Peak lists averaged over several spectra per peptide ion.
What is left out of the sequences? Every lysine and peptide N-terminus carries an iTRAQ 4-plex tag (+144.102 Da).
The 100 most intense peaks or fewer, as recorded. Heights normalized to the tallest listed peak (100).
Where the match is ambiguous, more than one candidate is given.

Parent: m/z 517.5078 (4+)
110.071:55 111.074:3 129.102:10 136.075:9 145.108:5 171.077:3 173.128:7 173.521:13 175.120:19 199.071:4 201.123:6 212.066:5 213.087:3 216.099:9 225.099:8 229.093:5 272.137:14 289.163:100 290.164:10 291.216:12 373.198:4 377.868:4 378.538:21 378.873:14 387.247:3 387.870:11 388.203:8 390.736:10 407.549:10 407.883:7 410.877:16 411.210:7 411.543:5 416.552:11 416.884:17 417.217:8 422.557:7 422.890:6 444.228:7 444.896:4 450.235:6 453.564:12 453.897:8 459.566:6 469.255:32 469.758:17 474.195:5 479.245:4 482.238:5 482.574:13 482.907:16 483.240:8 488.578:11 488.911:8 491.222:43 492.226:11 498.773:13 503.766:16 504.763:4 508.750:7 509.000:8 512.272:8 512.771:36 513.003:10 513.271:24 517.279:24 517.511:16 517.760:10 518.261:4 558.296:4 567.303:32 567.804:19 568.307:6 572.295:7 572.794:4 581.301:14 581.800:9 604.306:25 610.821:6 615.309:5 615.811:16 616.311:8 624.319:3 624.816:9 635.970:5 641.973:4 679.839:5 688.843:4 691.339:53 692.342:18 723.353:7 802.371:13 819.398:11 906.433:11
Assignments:
H immonium	110.071
H immonium M+1	111.074
Y immonium	136.075
tag ion	145.108
internal SL-28	173.128
y1	175.120
internal SL	201.123
internal SQ	216.099
internal SH	225.099
y2-17	272.137
y2	289.163
y2 M+1	290.164
b2	373.198
internal NK	387.247
b7(3+)	387.870
b7(3+) M+1	388.203
b8(3+)	416.884
b8(3+) M+1	417.217
b9(3+)	459.566
b5(2+)	469.255
b5(2+) M+1	469.758
y4-17	474.195
b10(3+)	488.578
b10(3+) M+1	488.911
y4	491.222
y4 M+1	492.226
b6-18(2+)	503.766
b6(2+)	512.771
parent-18(4+)	513.003
b6(2+) M+1	513.271
parent(4+)	517.511
parent(4+) M+1	517.760
b7-18(2+)	572.295
b7-18(2+) M+1	572.794
b7(2+)	581.301
b7(2+) M+1	581.800
y5	604.306
b8-18(2+)	615.811
b8-18(2+) M+1	616.311
b8(2+)	624.816
b9-18(2+)	679.839
b9(2+)	688.843
y6	691.339
y6 M+1	692.342
b10-18(2+)	723.353
y7-17	802.371
y7	819.398
y8	906.433
What it could be:
1) NNKYESHSQSLSDNR [99%]
Mods: only the fixed ones | Formula: C79[13C]6H135N27[15N]2O31 | Monoisotopic mass: 2066.0021 Da | Explained intensity: 65% | Bond coverage: 10 of 14

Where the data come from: The origin of the sample is Plasmodium falciparum. Note that fragmentation was by HCD.